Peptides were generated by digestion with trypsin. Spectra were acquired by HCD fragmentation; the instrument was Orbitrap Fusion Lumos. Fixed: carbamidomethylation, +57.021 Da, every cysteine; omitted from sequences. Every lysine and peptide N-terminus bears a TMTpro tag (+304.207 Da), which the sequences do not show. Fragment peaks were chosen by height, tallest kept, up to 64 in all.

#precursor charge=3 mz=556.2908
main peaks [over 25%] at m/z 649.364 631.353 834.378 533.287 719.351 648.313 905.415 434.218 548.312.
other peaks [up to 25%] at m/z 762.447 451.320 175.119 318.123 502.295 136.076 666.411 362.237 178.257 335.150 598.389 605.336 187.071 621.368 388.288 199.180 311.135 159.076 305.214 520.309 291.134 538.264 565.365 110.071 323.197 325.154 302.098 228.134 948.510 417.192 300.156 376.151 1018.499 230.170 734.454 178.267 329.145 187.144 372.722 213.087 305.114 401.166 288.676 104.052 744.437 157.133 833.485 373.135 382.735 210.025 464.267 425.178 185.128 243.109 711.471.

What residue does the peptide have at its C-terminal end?
Arginine [R].

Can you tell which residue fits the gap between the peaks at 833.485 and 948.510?
The residue matching the gap of 115.025 is aspartate (D), residue mass 115.027.

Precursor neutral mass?
Subtract 1.00728 from the m/z and multiply the result by 3: 1665.851 Da.

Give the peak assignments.
157.133 LA-CO internal | 159.076 AD-CO internal | 175.119 y1 | 185.128 LA internal | 187.071 AD internal | 300.156 LAD internal | 302.098 DAD internal | 305.214 whole tag | 318.123 y2-NH3 | 335.150 y2 | 362.237 b1 | 373.135 ADAD internal | 401.166 DADV internal | 417.192 y3-NH3 | 434.218 y3 | 533.287 y4 | 548.312 b2 | 621.368 a3 | 631.353 b3-H2O | 648.313 y5 | 649.364 b3 | 719.351 y6 | 734.454 a4 | 744.437 b4-H2O | 762.447 b4 | 833.485 b5 | 834.378 y7 | 905.415 y8 | 948.510 b6 | 1018.499 y9

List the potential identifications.
1) GWTLADADVVCR: 0.99

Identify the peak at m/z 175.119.
The peak at m/z 175.119 is the ion y1, which here means the last residue (R), charge 1+.

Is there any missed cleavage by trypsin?
Missed cleavages: none.

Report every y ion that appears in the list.
y1, y2, y3, y4, y5, y6, y7, y8 and y9.

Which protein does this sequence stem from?
Scavenger receptor cysteine-rich type 1 protein M130 (Cd163, Q2VLH6), residues 400 to 411.